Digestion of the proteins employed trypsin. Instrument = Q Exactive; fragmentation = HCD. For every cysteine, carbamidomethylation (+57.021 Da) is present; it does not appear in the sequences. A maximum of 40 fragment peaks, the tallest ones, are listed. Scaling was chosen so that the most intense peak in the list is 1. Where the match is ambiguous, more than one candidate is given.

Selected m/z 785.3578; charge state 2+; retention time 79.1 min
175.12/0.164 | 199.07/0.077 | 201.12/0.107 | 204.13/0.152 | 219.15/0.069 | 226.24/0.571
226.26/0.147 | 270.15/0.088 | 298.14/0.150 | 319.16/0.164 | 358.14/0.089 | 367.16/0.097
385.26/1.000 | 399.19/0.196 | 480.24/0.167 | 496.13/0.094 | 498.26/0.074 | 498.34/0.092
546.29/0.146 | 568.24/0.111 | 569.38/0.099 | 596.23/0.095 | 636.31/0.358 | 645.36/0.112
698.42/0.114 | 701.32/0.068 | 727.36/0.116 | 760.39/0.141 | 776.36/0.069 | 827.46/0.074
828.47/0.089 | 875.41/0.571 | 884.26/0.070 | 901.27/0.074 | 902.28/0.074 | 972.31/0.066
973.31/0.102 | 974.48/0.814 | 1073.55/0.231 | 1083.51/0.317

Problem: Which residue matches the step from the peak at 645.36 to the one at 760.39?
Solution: Between the peaks lies a gap of 115.03, matching aspartate (D), for which the residue mass is 115.03.

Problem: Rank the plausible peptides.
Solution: LSS[Phospho]EVVDDVNLDGK
Confidence: very high, 98%

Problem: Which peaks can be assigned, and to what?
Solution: 201.12 = b2, 204.13 = y2, 270.15 = b3-H3PO4, 319.16 = y3, 399.19 = b4-H3PO4, 498.26 = b5-H3PO4, 546.29 = y5, 568.24 = a5, 596.23 = b5, 636.31 = y12-H3PO4 2+, 645.36 = y6, 760.39 = y7, 776.36 = precursor-H2O 2+, 875.41 = y8, 974.48 = y9, 1073.55 = y10

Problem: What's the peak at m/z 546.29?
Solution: It is y5 at m/z 546.29: the last 5 residues (NLDGK), charge 1+.

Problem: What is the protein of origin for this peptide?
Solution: Oxysterol-binding protein-related protein 1D (ORP1D, Q9SAF0), residues 59 to 72 (shared; other genes: 1).